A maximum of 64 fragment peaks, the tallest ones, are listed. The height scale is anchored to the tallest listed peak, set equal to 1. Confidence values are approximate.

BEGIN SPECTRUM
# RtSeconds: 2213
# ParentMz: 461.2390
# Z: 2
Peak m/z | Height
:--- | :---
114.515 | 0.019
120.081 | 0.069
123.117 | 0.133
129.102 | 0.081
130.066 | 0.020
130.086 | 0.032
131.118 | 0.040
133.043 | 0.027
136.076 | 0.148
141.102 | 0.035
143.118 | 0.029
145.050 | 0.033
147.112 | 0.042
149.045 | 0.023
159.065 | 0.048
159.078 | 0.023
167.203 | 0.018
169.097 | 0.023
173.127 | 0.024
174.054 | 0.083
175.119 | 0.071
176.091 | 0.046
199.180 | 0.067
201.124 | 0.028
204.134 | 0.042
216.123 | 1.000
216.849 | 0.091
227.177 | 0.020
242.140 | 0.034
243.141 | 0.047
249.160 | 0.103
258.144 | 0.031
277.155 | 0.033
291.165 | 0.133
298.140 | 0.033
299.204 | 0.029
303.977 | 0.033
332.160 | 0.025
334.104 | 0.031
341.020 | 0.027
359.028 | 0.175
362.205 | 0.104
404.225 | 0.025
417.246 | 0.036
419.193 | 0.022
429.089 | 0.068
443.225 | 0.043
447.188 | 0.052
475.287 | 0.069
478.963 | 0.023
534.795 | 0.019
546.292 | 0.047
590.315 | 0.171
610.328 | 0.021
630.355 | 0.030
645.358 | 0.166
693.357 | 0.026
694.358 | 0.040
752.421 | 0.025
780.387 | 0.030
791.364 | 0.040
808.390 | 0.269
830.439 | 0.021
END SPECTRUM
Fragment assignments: y1 +K at 147.112; y2 +G at 204.134; y3 +S at 291.165; y4 +A at 362.205; y5 +L at 475.287; y6 +D at 590.315; y7 +W(+31.99) at 808.390; b2 +IW(+31.99) at 332.160; b3 +D at 447.188; y1-H2O at 129.102; y1-NH3 at 130.086; y7-NH3 at 791.364; a3 at 419.193
Best match: IW(+31.99)DLASGK
Match probability: 90%
Other possibilities: nothing close
Modifications: dioxidation on W2
Elemental formula: C41H64N10O14
Calculated monoisotopic mass: 920.4603 Da
Error: +3.4 ppm
Explained intensity: 25%
Cleavages seen: 7 of 7
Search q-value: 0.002
Protein match: Pleiotropic regulator 1 (PLRG1, O43660)
Precursor neutral mass: 920.463 Da

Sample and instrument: Sample species: Homo sapiens. The proteins were cleaved with trypsin. Data were collected with HCD fragmentation on Q Exactive.